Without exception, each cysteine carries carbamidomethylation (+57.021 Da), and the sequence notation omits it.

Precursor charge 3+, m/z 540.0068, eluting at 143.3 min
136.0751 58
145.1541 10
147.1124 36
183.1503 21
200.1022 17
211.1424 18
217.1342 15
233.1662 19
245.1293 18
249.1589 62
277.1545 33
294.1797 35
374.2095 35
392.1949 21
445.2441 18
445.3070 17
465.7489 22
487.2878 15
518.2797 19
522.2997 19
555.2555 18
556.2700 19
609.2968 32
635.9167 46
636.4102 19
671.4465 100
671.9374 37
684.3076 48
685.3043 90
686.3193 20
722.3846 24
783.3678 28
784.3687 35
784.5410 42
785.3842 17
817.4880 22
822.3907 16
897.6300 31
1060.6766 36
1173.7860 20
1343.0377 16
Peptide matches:
* IYAPLYLIAAILRK, 99%
PTMs: none; Formula: C80H132N18O17; Calculated mass: 1617.0018 Da; Precursor mass error: -2.0 ppm; Share of listed intensity explained: 44%; Protein: Transmembrane protein 135 (TMEM135, Q86UB9); Taxon: Homo sapiens; Precursor neutral mass: 1616.999 Da
Annotation:
136.0751 58 immonium Y
145.1541 10 n/a
147.1124 36 y1
183.1503 21 n/a
200.1022 17 n/a
211.1424 18 n/a
217.1342 15 n/a
233.1662 19 n/a
245.1293 18 n/a
249.1589 62 a2
277.1545 33 b2
294.1797 35 n/a
374.2095 35 internal PLY
392.1949 21 n/a
445.2441 18 b4
445.3070 17 n/a
465.7489 22 n/a
487.2878 15 internal PLYL
518.2797 19 n/a
522.2997 19 n/a
555.2555 18 n/a
556.2700 19 n/a
609.2968 32 n/a
635.9167 46 y11²⁺
636.4102 19 n/a
671.4465 100 y6
671.9374 37 n/a
684.3076 48 n/a
685.3043 90 n/a
686.3193 20 n/a
722.3846 24 n/a
783.3678 28 n/a
784.3687 35 n/a
784.5410 42 y7
785.3842 17 n/a
817.4880 22 n/a
822.3907 16 n/a
897.6300 31 y8
1060.6766 36 y9
1173.7860 20 y10
1343.0377 16 n/a

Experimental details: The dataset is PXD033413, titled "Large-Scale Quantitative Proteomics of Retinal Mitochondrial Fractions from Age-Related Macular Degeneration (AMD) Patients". The specimen is from Homo sapiens. Sample details: material: retinal pigment epithelium, organelle-enriched fraction; clinical group: early AMD (Minnesota Grading System stage 2). The digesting enzyme was trypsin. Which instrument? Orbitrap Fusion Lumos.